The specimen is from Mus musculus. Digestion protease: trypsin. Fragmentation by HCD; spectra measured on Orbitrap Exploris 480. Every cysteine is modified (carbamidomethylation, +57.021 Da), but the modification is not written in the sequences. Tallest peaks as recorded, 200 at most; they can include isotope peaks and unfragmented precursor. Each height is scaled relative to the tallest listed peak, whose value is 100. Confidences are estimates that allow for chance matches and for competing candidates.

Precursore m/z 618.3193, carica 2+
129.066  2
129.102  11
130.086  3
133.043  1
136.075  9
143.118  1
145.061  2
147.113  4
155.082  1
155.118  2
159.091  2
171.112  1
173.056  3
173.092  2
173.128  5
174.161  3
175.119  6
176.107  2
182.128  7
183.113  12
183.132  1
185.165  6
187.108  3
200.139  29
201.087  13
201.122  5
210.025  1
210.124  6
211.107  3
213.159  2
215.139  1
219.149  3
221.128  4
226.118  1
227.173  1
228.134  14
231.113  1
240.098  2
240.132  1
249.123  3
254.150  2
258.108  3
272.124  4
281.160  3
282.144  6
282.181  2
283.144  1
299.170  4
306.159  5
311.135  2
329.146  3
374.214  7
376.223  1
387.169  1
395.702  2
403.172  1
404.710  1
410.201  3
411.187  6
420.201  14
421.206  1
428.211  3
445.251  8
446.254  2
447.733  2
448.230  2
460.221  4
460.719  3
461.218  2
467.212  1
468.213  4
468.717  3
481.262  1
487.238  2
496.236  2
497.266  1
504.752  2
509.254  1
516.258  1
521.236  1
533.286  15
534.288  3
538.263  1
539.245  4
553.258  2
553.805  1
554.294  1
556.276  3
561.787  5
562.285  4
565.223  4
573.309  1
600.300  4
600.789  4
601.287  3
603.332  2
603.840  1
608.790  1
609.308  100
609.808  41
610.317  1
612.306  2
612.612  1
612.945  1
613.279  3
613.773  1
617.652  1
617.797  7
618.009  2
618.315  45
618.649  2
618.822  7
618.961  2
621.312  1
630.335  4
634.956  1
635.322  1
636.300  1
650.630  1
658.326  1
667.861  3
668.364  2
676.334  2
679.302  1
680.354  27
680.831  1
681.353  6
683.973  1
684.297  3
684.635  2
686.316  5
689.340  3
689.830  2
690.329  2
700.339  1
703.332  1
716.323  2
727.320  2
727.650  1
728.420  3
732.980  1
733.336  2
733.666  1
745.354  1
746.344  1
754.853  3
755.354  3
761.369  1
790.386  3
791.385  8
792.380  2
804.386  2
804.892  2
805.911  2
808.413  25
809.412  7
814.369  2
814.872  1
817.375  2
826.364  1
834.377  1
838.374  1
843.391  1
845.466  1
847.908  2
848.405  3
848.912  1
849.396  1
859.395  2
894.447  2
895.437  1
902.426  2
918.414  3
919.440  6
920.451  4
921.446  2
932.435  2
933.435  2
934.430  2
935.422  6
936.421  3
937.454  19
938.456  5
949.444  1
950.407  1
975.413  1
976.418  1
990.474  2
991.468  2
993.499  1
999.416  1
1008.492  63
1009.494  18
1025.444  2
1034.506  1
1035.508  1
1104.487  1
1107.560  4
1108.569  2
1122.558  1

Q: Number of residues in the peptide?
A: It contains 10 residues.

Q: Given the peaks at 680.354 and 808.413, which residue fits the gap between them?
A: The step is 128.059; glutamine (Q) has residue mass 128.059 and matches it.

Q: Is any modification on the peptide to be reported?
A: No modification to report.

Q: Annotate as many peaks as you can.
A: 143.12 int. VA-CO, 171.11 int. VA, 173.09 int. AE-CO, 175.12 y1, 200.14 a2, 201.09 int. AE, 210.12 b2-H2O, 211.11 b2-NH3, 228.13 b2, 240.10 int. EQ-H2O, 258.11 int. EQ, 281.16 b3-H2O, 282.14 b3-NH3, 283.14 b3-NH3 isotope, 299.17 b3, 306.16 y2, 311.14 int. AEQ-H2O, 329.15 int. AEQ, 403.17 y3-NH3, 404.71 y6 2+, 410.20 b4-H2O, 411.19 b4-NH3, 420.20 y3, 421.21 y3 isotope, 428.21 b4, 496.24 y8-NH3 2+, 504.75 y8 2+, 516.26 y4-NH3, 533.29 y4, 534.29 y4 isotope, 538.26 b5-H2O, 539.25 b5-NH3, 556.28 b5, 609.31 p-H2O 2+, 609.81 p-H2O 2+ isotope, 618.32 p 2+, 618.82 p 2+ isotope, 680.35 y5, 681.35 y5 isotope, 686.32 b6-NH3, 791.39 y6-NH3, 808.41 y6, 809.41 y6 isotope, 919.44 y7-H2O, 920.45 y7-H2O isotope, 921.45 y7-H2O 2nd isotope, 937.45 y7, 938.46 y7 isotope, 990.47 y8-H2O, 991.47 y8-NH3, 1008.49 y8, 1009.49 y8 isotope, 1107.56 y9, 1108.57 y9 isotope

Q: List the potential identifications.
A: QVAEQFLNMR (90%)

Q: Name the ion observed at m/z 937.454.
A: m/z 937.454 is y7: the last 7 residues (EQFLNMR), charge 1+.